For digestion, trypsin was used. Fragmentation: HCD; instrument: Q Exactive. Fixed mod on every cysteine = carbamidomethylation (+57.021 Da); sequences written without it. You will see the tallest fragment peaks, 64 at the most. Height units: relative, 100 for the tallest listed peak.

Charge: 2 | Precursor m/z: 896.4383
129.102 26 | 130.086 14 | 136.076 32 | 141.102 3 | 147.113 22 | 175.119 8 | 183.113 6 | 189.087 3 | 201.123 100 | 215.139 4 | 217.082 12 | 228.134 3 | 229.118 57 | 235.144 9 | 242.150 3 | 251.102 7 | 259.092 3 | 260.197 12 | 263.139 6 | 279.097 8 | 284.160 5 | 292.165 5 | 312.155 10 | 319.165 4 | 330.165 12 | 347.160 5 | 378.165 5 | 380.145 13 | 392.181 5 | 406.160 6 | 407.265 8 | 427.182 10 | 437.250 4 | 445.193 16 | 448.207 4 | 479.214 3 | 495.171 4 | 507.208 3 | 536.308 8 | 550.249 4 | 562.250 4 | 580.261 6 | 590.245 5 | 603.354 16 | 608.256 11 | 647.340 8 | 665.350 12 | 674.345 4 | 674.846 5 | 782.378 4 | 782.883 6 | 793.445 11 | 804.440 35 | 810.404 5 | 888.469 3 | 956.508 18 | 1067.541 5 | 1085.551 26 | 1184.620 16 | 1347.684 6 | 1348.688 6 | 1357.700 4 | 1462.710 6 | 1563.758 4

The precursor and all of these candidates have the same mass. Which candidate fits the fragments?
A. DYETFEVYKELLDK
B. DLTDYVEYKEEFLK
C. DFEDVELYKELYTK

Candidate B. How many b and y ions match? 2 for A, 18 for B and 1 for C.

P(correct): 99%
Fragment ions: y1-H2O = 129.102 | y1-NH3 = 130.086 | Y immonium = 136.076 | y1 = 147.113 | int. TD-CO = 189.087 | a2 = 201.123 | int. LT = 215.139 | int. TD = 217.082 | b2 = 229.118 | int. YV-CO = 235.144 | int. DY-CO = 251.102 | int. EE = 259.092 | y2 = 260.197 | int. YV = 263.139 | int. DY = 279.097 | int. YK = 292.165 | b3-H2O = 312.155 | b3 = 330.165 | int. DYV = 378.165 | int. TDY = 380.145 | int. YVE = 392.181 | int. EEF = 406.160 | y3 = 407.265 | b4-H2O = 427.182 | b4 = 445.193 | int. TDYV = 479.214 | int. DYVE = 507.208 | y4 = 536.308 | int. EYKE = 550.249 | a5 = 580.261 | b5-H2O = 590.245 | b5 = 608.256 | y5-H2O = 647.340 | y5 = 665.350 | y10++ = 674.345 | y10++ 13C = 674.846 | y12++ = 782.378 | y12++ 13C = 782.883 | y6 = 793.445 | y7 = 956.508 | y8-H2O = 1067.541 | y8 = 1085.551 | y9 = 1184.620 | y10 = 1347.684 | y10 13C = 1348.688 | y11 = 1462.710 | y12 = 1563.758